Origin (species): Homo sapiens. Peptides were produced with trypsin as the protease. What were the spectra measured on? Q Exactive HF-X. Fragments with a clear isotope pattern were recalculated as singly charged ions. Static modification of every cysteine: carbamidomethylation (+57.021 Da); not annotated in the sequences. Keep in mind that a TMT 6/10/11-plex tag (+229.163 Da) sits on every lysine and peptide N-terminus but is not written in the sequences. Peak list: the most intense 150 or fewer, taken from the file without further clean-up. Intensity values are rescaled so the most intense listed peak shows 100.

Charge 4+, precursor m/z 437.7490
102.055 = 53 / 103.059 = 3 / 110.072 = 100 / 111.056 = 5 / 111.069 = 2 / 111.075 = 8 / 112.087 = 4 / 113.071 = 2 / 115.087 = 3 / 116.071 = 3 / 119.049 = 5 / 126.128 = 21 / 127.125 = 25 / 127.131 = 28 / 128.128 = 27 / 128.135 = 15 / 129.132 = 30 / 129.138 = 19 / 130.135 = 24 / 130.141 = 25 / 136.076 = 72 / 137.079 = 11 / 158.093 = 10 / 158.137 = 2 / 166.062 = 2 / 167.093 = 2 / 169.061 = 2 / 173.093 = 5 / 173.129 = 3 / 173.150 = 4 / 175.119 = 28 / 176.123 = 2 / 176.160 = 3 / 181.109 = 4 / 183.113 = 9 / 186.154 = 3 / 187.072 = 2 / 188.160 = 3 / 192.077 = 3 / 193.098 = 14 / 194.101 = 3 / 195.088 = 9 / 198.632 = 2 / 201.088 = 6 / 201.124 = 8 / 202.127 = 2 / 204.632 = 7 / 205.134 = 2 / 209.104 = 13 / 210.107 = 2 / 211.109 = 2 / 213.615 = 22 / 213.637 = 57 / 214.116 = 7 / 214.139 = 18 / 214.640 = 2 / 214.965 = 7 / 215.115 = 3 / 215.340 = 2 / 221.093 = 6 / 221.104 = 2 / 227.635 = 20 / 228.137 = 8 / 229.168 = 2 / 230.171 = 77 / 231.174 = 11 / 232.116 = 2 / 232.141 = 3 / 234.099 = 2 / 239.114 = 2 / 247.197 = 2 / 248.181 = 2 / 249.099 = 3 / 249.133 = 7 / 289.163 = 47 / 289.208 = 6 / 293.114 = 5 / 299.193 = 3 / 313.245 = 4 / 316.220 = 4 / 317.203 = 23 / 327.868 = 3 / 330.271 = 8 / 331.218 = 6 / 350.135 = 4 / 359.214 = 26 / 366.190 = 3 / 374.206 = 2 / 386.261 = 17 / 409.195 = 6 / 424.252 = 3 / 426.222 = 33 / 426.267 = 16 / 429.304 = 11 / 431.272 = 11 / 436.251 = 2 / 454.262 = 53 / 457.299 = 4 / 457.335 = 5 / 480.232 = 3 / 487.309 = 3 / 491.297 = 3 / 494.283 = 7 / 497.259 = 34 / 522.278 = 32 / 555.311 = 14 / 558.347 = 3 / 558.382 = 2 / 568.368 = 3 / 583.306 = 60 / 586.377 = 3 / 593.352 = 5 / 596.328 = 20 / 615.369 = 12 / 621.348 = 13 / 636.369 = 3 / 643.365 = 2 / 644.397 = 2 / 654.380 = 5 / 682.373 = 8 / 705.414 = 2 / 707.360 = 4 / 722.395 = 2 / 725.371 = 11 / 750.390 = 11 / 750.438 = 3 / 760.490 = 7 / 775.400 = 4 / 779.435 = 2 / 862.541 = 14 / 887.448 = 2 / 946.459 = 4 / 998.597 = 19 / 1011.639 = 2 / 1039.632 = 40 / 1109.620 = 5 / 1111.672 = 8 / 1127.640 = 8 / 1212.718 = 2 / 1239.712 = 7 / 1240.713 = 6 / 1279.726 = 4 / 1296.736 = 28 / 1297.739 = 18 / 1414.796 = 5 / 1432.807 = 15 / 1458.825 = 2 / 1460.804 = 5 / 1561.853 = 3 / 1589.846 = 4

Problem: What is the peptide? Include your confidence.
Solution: EYVEHTVKER [almost certain, 99%]

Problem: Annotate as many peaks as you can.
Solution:
110.072 immonium H
230.171 cleaved tag
136.076 immonium Y
102.055 immonium E
522.278 b2+
129.132 tag reporter
175.119 y1+
127.131 tag reporter
128.128 tag reporter
359.214 b1+
127.125 tag reporter
130.141 tag reporter
130.135 tag reporter
126.128 tag reporter
129.138 tag reporter
998.597 y6+
128.135 tag reporter
621.348 b3+
231.174 cleaved tag isotope
431.272 y5++
137.079 immonium Y isotope
750.390 b4+
158.093 y1-NH3+
111.075 immonium H isotope
1127.640 y7+
494.283 a2+
760.490 y4+
331.218 y3++
1109.620 y7-H2O+
593.352 a3+
112.087 immonium R-NH3
586.377 internal-VKE
103.059 immonium E isotope
568.368 internal-VKE-H2O
887.448 b5+
722.395 a4+
176.123 y1+ isotope
558.382 internal-TVK
644.397 y3-NH3+

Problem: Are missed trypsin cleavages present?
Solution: 1 altogether: after K8.

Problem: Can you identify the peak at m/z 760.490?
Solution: The peak at m/z 760.490 is y4+: the last 4 residues (VKER), charge 1+.

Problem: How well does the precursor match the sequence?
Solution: The calculated value is m/z 437.7490, and the resulting error is -0.1 ppm.